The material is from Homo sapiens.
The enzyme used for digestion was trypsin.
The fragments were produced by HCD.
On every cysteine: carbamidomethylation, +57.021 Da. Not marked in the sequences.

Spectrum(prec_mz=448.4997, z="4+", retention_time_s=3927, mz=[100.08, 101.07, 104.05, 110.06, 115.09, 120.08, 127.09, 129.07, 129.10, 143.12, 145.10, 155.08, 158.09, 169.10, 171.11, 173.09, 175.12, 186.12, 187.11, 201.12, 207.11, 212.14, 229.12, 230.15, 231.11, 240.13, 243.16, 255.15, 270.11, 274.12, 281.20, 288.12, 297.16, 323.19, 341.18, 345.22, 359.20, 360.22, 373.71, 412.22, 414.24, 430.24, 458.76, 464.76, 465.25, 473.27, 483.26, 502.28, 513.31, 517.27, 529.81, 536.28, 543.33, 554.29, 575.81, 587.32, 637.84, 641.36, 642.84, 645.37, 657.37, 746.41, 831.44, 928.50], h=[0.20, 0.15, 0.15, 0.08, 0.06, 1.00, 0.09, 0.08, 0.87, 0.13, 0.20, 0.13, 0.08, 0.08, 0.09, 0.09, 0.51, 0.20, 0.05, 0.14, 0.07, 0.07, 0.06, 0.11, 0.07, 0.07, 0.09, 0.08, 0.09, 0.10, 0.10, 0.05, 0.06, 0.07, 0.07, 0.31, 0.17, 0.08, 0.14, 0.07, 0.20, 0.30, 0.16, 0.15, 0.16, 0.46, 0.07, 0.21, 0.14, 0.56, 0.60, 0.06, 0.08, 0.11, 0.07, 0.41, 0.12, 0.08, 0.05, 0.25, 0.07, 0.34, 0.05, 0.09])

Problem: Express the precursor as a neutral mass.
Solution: Take the m/z, subtract 1.00728, multiply what remains by 4, and you get 1789.970 Da.

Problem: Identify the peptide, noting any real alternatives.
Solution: GKLDVQFSGLTKGDAVR (99%)

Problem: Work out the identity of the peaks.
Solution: 101.07 -> imm(Q), 120.08 -> imm(F), 143.12 -> GL-CO internal, 158.09 -> y1-NH3, 169.10 -> b2-NH3, 171.11 -> GL internal, 175.12 -> y1, 186.12 -> b2, 201.12 -> LD-CO internal, 212.14 -> TK-H2O internal, 229.12 -> LD internal, 230.15 -> TK internal, 281.20 -> b3-H2O, 323.19 -> y6^2, 345.22 -> y3, 373.71 -> y7^2, 414.24 -> b4, 458.76 -> y9^2, 502.28 -> y10^2, 513.31 -> b5, 517.27 -> y5, 575.81 -> y11^2, 641.36 -> b6, 645.37 -> y6, 657.37 -> b13-H2O^2, 746.41 -> y7

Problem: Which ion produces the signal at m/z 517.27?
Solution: At m/z 517.27 the ion is y5, which denotes the last 5 residues (GDAVR), charge 1+.

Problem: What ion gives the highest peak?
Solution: The ion imm(F) gives the peak at m/z 120.08; it corresponds to the immonium ion of phenylalanine.

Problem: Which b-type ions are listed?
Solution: b2, b4, b5 and b6.

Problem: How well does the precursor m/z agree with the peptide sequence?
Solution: Calculation gives m/z 448.4994, hence an error of +0.6 ppm.